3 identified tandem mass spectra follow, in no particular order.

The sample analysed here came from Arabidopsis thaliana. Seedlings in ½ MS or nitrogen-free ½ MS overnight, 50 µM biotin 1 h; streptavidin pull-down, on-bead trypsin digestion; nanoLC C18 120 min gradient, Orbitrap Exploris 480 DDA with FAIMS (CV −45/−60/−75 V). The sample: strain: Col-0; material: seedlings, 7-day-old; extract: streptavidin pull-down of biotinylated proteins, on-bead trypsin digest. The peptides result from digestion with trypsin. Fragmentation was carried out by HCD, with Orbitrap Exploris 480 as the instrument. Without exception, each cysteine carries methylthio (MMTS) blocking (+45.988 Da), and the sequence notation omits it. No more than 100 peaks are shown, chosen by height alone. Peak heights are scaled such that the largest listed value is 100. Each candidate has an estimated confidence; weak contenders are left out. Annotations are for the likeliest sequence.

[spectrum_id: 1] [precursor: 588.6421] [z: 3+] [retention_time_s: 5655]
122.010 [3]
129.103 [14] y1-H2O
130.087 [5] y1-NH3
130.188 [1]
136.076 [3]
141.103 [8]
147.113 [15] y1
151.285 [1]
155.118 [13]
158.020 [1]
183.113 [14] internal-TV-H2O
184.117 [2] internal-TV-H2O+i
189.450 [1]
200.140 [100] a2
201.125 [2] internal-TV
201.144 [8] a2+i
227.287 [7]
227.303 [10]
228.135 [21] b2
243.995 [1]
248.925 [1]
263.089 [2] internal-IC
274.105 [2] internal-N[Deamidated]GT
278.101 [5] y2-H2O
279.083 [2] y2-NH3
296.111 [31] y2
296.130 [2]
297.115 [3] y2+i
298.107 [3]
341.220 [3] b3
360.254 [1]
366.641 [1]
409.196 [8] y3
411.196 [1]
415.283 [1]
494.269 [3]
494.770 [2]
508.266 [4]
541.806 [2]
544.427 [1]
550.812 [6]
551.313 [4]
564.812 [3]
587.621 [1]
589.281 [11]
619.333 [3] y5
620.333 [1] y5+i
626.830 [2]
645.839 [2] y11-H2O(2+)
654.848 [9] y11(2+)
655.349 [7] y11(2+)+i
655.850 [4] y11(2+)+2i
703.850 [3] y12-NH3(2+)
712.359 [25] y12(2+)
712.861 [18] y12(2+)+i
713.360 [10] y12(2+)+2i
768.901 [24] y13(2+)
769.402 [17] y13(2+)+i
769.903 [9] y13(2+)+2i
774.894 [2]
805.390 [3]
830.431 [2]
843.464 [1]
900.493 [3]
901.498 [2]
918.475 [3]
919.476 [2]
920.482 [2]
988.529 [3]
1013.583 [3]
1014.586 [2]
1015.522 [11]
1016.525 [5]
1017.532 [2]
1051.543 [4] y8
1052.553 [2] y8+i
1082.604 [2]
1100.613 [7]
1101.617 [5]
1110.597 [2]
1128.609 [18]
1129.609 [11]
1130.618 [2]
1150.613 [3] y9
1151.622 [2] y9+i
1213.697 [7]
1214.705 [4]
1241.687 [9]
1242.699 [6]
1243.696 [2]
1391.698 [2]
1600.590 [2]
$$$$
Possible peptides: {"NILN[Deamidated]GTVFREPIICK": 0.90}

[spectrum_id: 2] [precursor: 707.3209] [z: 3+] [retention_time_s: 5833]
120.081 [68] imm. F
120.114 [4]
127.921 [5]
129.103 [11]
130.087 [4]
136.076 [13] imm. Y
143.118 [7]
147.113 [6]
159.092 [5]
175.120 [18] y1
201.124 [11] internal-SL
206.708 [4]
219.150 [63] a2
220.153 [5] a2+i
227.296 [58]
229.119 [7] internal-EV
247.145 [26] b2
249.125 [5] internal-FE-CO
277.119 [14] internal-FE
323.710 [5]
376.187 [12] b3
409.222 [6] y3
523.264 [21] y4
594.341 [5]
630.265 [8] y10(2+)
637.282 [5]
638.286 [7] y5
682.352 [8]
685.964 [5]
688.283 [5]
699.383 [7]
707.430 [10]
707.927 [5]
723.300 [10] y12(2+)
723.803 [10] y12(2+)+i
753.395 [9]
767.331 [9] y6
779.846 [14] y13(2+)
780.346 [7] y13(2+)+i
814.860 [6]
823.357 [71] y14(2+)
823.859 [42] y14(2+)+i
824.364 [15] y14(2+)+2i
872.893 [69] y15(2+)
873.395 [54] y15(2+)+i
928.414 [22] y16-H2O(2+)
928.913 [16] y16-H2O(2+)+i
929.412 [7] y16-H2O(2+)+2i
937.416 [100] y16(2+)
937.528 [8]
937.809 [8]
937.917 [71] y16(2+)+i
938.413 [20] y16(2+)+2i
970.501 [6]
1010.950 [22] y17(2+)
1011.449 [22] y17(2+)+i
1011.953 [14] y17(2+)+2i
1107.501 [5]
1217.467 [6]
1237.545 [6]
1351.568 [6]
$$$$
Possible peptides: {"VFEVSLADLQNDEDNAYR with a sodium ion in place of a proton (+21.982 Da) (unlocalised)": 0.90}

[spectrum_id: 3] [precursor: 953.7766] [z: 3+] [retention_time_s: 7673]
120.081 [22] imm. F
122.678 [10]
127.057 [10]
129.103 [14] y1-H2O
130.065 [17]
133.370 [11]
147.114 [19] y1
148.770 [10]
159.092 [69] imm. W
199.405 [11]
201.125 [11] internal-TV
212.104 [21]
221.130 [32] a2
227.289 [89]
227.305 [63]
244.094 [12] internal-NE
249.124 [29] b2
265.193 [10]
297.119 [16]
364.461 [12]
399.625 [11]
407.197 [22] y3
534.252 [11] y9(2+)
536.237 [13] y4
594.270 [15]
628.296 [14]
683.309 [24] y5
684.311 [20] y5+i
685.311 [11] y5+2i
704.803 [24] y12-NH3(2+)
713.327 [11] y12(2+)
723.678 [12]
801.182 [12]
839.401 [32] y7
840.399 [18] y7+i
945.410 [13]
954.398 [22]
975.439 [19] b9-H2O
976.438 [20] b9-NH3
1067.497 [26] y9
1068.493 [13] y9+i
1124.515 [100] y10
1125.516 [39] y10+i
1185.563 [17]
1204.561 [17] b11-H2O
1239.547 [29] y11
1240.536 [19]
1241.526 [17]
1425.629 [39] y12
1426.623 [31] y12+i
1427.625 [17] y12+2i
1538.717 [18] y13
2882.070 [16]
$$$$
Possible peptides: {"TFNEALDTTQTVIWN[Deamidated]GPMGVFEMEK": 0.90}